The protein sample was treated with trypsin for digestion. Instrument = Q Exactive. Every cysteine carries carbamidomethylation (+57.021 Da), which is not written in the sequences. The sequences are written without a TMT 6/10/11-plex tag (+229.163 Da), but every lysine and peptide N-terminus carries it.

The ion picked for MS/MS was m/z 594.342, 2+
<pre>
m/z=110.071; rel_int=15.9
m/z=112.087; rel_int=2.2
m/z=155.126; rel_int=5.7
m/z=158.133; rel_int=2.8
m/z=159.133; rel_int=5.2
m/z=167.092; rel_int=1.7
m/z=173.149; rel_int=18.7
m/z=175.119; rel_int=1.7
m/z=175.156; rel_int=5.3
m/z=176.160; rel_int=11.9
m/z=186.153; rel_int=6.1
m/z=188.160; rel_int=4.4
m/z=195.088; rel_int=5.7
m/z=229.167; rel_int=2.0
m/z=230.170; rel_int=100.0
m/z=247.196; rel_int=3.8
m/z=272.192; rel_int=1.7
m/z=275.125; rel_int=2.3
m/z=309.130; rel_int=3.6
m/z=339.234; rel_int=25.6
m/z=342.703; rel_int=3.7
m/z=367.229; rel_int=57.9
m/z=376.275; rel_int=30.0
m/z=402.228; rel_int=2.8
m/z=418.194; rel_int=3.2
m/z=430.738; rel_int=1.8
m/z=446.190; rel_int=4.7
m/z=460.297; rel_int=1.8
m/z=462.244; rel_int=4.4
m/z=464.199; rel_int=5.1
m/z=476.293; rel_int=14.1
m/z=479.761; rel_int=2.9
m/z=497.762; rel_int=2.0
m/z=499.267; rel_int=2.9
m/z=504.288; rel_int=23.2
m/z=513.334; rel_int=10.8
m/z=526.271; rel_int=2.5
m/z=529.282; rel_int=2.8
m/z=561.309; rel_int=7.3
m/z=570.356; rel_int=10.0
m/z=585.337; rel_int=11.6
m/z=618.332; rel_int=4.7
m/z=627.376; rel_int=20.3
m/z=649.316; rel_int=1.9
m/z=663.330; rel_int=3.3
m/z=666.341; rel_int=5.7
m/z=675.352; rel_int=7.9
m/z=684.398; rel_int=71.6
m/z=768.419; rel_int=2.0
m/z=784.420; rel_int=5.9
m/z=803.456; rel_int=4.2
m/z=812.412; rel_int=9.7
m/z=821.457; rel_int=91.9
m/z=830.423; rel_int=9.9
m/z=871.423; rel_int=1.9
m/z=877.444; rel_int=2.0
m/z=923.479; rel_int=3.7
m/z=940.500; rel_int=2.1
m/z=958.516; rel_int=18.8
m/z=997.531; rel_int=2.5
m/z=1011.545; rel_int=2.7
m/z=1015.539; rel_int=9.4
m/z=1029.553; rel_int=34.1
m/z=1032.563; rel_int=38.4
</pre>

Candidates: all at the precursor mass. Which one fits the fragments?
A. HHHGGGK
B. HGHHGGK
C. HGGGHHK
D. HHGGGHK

HHGGGHK, candidate D. Match counts for b and y ions: 7 for A, 6 for B, 6 for C and 13 for D.

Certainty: 0.99
Peak annotations: immonium H = 110.07, int. HG-CO = 167.09, int. HG = 195.09, intact tag = 230.17, int. HGGG = 309.13, a1+ = 339.23, y5++ = 342.70, b1+ = 367.23, y1+ = 376.28, a2+ = 476.29, b2+ = 504.29, y2+ = 513.33, b3+ = 561.31, y3+ = 570.36, precursor-H2O++ = 585.34, b4+ = 618.33, y4+ = 627.38, b5+ = 675.35, y5+ = 684.40, a6+ = 784.42, b6+ = 812.41, y6+ = 821.46